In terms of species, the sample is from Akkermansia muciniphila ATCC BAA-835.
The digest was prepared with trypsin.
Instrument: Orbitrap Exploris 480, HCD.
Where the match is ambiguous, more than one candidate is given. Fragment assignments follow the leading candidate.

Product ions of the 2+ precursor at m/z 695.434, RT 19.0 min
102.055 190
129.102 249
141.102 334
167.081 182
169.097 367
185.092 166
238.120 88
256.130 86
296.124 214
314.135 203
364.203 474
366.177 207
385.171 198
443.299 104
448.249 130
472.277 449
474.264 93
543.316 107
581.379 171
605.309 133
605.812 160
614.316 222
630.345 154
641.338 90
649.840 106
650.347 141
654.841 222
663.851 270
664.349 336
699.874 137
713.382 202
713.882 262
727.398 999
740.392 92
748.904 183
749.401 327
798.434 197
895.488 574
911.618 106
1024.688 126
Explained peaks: [(443.299, "y4+"), (911.618, "y8+"), (1024.688, "y9+ +I"), (581.379, "y10++ +H"), (366.177, "b3+ +DIH"), (129.102, "y1-H2O+")]
Best hit: DIHIQVKLPAKK
Probability correct: 90%
Mods: none
Elemental formula: C64H112N18O16
Calculated mass: 1388.8504 Da
Matched intensity: 11%
Cleavages seen: 4 of 11
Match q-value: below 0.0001
Source protein: Aspartate--tRNA(Asp/Asn) ligase (aspS, B2UKU7)
Residues: 586-597
Measured neutral mass: 1388.853 Da
Order taken from the database: D1-I2, Q5-L8, P9-K12
Apparently also in the isolation window: KAADEKAPVSETVVAPSEAPAPSAPVEK (4+), giving y4+ 472.277, y5+ 543.316, y6+ 630.345, y7+ 727.398, y8+ 798.434, y9+ 895.488